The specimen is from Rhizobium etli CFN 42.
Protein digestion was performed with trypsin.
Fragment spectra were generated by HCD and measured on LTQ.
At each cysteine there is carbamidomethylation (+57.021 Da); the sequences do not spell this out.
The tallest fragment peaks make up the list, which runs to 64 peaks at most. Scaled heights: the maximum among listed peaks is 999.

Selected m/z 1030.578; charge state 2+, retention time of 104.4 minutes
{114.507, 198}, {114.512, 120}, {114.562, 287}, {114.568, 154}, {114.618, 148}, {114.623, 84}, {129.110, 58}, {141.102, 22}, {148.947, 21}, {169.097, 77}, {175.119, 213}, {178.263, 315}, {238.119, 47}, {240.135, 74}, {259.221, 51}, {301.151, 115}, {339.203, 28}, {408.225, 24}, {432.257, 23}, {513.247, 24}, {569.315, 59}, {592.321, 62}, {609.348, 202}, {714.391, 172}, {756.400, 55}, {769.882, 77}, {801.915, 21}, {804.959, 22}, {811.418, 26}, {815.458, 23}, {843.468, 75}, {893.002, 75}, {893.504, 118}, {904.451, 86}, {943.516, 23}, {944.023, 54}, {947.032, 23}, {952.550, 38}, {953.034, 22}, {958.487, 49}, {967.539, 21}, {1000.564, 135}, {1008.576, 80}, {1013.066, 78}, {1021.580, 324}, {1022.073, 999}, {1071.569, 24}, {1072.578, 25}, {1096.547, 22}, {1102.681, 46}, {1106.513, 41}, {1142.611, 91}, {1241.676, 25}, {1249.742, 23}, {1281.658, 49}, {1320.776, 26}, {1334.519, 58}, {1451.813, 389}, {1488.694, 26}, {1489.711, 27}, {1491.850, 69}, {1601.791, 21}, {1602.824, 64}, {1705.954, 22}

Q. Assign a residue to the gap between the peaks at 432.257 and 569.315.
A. A residue mass of 137.059, that of histidine (H), matches the observed gap of 137.058.

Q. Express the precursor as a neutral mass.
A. Neutral mass: 2059.141 Da; formula: (m/z − 1.00728) × 2.

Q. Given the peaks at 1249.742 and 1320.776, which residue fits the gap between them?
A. Observed difference: 71.034. Matching residue: alanine (A). Residue mass: 71.037.

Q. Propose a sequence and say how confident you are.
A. APAVNRPLVAIFAGNHGVTR (confidence 0.99)

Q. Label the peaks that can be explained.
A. 175.119 [y1 +R], 432.257 [y4 +GVT], 569.315 [y5 +H], 811.418 [y8 +AGN], 958.487 [y9 +F], 1071.569 [y10 +I], 1142.611 [y11 +A], 1241.676 [y12 +V], 1451.813 [y14 +PL], 169.097 [b2 +AP], 240.135 [b3 +A], 339.203 [b4 +V], 609.348 [b6 +NR], 1102.681 [b11], 1249.742 [b12 +F], 1320.776 [b13 +A], 1491.850 [b15 +GN], 843.468 [b17++ +HG], 893.002 [b18++ +V], 943.516 [b19++ +T], 592.321 [b6-NH3], 141.102 [a2], 1021.580 [prec-H2O++], 1022.073 [prec-NH3++], 893.504 [b18++ isotope], 1072.578 [y10 isotope]

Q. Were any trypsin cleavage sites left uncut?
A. There are none.

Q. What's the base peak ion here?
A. The ion observed at m/z 1022.073 is prec-NH3++. It represents the whole peptide after loss of ammonia.

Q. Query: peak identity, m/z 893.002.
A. The annotation at m/z 893.002 is b18++, which stands for the first 18 residues (APAVNRPLVAIFAGNHGV), charge 2+.